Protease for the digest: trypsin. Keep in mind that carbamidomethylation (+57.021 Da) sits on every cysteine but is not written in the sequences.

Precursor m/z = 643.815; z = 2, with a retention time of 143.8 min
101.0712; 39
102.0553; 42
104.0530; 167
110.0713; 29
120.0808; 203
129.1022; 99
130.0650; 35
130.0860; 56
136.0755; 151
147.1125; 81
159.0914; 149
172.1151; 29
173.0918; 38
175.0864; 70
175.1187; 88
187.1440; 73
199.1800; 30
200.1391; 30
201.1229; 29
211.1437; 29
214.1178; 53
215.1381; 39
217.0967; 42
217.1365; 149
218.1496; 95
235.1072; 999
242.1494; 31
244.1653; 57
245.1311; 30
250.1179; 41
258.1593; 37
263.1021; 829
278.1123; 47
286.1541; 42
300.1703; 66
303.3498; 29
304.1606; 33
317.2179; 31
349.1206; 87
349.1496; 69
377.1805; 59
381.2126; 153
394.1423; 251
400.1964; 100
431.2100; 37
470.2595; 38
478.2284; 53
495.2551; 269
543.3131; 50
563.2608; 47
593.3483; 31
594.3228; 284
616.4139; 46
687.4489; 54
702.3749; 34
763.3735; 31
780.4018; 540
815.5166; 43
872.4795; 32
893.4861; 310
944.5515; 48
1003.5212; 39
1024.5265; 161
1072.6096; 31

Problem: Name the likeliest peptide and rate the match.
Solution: DFMLWVNYAK (confidence 0.99)

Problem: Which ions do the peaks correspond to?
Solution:
104.0530	imm M
120.0808	imm F
129.1022	y1-H2O
130.0860	y1-NH3
136.0755	imm Y
147.1125	y1
159.0914	imm W
200.1391	y2-H2O
201.1229	y2-NH3
214.1178	internal VN
217.1365	internal ML-CO
218.1496	y2
235.1072	a2
245.1311	internal ML
250.1179	internal NY-CO
258.1593	internal WV-CO
263.1021	b2
278.1123	internal NY
286.1541	internal WV
300.1703	internal LW
349.1496	internal NYA
377.1805	internal VNY
381.2126	y3
394.1423	b3
400.1964	internal WVN
431.2100	internal MLW
478.2284	y4-NH3
495.2551	y4
563.2608	internal WVNY
594.3228	y5
763.3735	y6-NH3
780.4018	y6
893.4861	y7
1024.5265	y8

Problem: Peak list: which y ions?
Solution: y1, y2, y3, y4, y5, y6, y7 and y8.

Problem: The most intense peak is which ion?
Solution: The ion at m/z 235.1072 is a2, corresponding to the first 2 residues (DF), charge 1+, minus CO.